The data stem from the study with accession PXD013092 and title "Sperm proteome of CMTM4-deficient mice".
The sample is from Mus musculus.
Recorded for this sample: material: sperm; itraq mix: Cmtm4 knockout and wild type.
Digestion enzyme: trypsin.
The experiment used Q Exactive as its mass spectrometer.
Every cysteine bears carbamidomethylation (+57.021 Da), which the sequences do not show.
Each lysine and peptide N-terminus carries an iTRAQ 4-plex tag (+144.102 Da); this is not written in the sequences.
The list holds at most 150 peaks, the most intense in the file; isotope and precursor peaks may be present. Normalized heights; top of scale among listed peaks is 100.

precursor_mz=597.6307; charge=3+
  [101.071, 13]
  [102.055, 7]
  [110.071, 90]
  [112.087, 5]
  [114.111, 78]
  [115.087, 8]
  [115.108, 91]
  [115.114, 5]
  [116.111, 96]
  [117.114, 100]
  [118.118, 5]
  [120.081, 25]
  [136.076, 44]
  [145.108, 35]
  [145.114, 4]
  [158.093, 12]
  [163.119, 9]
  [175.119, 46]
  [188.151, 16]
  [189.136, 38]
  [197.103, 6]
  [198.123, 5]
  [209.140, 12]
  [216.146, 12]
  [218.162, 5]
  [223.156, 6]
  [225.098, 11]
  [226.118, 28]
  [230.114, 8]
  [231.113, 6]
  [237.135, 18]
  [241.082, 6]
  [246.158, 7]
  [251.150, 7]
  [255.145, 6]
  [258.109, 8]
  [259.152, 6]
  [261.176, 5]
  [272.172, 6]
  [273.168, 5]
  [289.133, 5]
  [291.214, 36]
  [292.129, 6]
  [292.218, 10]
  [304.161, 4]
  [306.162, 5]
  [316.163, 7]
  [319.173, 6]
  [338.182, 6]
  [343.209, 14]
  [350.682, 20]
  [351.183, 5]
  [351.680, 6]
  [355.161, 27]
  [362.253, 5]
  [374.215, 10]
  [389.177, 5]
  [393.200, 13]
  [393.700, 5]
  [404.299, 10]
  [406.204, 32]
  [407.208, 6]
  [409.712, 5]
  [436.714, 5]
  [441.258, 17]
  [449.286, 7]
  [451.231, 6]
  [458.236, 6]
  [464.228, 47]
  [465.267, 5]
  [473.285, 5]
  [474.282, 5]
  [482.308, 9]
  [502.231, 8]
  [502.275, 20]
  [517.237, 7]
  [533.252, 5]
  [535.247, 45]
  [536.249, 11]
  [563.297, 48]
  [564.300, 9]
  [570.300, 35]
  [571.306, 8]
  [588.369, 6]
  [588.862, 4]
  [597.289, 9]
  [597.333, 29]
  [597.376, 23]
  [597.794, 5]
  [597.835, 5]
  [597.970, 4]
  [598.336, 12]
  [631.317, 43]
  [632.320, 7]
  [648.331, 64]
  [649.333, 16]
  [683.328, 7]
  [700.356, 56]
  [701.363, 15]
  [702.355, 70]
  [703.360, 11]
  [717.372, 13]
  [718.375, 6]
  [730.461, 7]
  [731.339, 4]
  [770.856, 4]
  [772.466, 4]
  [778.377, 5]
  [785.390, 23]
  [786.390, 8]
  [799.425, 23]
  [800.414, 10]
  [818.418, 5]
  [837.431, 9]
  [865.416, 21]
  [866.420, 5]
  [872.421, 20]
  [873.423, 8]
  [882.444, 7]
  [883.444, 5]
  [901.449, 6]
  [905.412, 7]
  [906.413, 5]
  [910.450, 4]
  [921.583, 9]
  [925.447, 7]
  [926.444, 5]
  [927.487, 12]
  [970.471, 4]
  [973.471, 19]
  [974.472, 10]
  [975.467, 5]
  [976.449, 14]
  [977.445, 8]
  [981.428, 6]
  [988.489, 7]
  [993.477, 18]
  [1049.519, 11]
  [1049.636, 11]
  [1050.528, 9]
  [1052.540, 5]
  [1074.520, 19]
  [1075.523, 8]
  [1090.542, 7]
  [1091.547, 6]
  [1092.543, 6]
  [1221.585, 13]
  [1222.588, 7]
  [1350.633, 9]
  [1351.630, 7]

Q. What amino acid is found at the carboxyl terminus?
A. That is arginine (R).

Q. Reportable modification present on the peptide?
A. The answer is no.

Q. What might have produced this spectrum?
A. APQEFTTSHLESGSR
Conf.: 99%

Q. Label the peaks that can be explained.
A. 175.119 y1 +R | 319.173 y3 +GS | 406.204 y4 +S | 535.247 y5 +E | 648.331 y6 +L | 785.390 y7 +H | 393.200 y7(2+) | 872.421 y8 +S | 436.714 y8(2+) | 973.471 y9 +T | 1074.520 y10 +T | 1221.585 y11 +F | 1350.633 y12 +E | 216.146 b1 +A | 441.258 b3 +PQ | 570.300 b4 +E | 717.372 b5 +F | 818.418 b6 +T | 158.093 y1-17 | 389.177 y4-17 | 517.237 y5-18 | 731.339 y13-17(2+) | 901.449 b7-18 | 988.489 b8-18 | 188.151 a1 | 197.103 internal-SH-28 | 198.123 internal-PQ-28 | 223.156 internal-HL-28 | 225.098 internal-SH | 226.118 internal-PQ | 230.114 internal-QE-28 | 251.150 internal-HL | 258.109 internal-QE | 338.182 internal-SHL | 355.161 internal-PQE | 502.231 internal-PQEF | 101.071 Q immonium | 102.055 E immonium | 110.071 H immonium | 112.087 R-17 immonium | 120.081 F immonium | 145.108 tag ion | 114.111 tag reporter | 115.108 tag reporter | 115.114 tag reporter | 116.111 tag reporter | 117.114 tag reporter | 118.118 tag reporter iso1 | 393.700 y7(2+) iso1 | 407.208 y4 iso1 | 536.249 y5 iso1 | 571.306 b4 iso1 | 649.333 y6 iso1 | 718.375 b5 iso1 | 786.390 y7 iso1 | 873.423 y8 iso1 | 974.472 y9 iso1 | 975.467 y9 iso2 | 1075.523 y10 iso1 | 1222.588 y11 iso1 | 1351.630 y12 iso1

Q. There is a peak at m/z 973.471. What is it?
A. It is y9 at m/z 973.471: the last 9 residues (TSHLESGSR), charge 1+.

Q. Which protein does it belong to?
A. ADP-dependent glucokinase (Adpgk, Q8VDL4), residues 429 to 443.

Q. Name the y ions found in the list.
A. y1, y3, y4, y5, y6, y7, y8, y9, y10, y11 and y12.

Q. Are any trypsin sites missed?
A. No, none.